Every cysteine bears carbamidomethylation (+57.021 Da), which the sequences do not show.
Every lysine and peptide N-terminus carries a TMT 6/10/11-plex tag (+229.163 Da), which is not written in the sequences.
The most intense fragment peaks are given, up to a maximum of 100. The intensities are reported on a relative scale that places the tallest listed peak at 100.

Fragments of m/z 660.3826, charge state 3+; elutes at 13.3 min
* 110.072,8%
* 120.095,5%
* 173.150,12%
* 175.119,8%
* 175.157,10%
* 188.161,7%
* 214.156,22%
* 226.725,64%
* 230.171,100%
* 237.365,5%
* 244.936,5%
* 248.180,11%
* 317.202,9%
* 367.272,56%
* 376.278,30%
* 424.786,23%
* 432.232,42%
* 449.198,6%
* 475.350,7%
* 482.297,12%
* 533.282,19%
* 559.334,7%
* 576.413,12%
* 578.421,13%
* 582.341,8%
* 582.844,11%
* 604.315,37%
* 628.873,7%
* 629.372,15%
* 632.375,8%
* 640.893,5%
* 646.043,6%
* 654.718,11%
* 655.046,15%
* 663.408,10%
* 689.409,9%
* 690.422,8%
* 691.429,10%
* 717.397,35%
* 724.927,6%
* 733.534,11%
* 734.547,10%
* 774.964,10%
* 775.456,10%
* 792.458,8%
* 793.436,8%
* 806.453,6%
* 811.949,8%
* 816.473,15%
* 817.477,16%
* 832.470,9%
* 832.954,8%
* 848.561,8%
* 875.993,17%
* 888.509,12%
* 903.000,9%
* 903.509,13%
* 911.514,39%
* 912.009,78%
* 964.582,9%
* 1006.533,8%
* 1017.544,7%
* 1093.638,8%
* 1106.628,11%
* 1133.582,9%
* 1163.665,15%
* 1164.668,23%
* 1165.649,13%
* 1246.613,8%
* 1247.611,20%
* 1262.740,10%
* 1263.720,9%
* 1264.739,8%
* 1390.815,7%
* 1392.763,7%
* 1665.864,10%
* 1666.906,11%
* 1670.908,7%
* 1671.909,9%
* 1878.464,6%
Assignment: SDTAIVAEDDKK 0.90
Molecular formula: C77[13C]12H150N17[15N]3O29
Precursor mass error: +3.5 ppm
Matched intensity: 41%
Bond coverage: 10 of 11
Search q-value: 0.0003
Order not shown by the fragments: A7-E8
Interpreted peaks: cleaved tag 230.171, b1 317.202, y2^2 367.272, y1 376.278, y3^2 424.786, b2 432.232, y4^2 482.297, b3 533.282, y6^2 582.341, b4 604.315, parent-NH3^3 654.718, parent-NH3^3 13C 655.046, a5 689.409, a5 13C 690.422, b5 717.397, y2 733.534, y2 13C 734.547, b11-H2O^2 793.436, b6 816.473, y3 848.561, y6 1163.665, b10 1246.613, y7 1262.740

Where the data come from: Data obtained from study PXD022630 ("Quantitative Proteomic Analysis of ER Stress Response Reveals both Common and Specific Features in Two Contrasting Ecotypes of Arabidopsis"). Sample species: Arabidopsis thaliana. Protease for the digest: trypsin. Setup: Q Exactive, HCD.